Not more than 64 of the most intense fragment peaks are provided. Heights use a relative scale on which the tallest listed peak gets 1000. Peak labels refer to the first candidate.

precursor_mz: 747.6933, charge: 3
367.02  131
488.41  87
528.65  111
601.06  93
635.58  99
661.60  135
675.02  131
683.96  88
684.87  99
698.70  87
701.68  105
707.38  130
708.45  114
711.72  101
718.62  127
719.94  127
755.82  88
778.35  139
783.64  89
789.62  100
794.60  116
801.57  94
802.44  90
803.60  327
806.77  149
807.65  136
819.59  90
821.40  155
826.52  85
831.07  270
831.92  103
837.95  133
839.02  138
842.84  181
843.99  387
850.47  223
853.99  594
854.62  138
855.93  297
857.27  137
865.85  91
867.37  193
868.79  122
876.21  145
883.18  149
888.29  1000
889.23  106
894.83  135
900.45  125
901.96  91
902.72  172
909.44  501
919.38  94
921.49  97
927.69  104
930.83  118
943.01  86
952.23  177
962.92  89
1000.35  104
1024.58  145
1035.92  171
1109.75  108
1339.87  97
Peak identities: 488.41: y4, 635.58: y5 +F, 367.02: y6++ +P, 803.60: y7 +A, 902.72: y8 +V, 867.37: b8, 1109.75: b10 +LE, 1339.87: b12 +TE, 719.94: b13++ +V, 755.82: b14++ +A, 661.60: b12-H2O++
Peptide call: VSDSAYDELETEVAPFLEAR
Assignment confidence: very likely
Mods: none | Theoretical neutral mass: 2240.0485 Da | Precursor error: +4.3 ppm | Cleavages seen: 7 of 19 | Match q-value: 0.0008

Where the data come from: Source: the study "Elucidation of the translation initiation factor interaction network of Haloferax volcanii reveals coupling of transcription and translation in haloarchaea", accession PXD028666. In terms of species, the sample is from Haloferax volcanii. Sample details: material: cytoplasmic extract, nickel affinity eluate; extract: His6-tag co-affinity isolation, tryptic digest. The proteins underwent trypsin digestion. The spectra come from LTQ Orbitrap Velos, and fragmentation was by CID. Fragment tolerance: 0.5 m/z.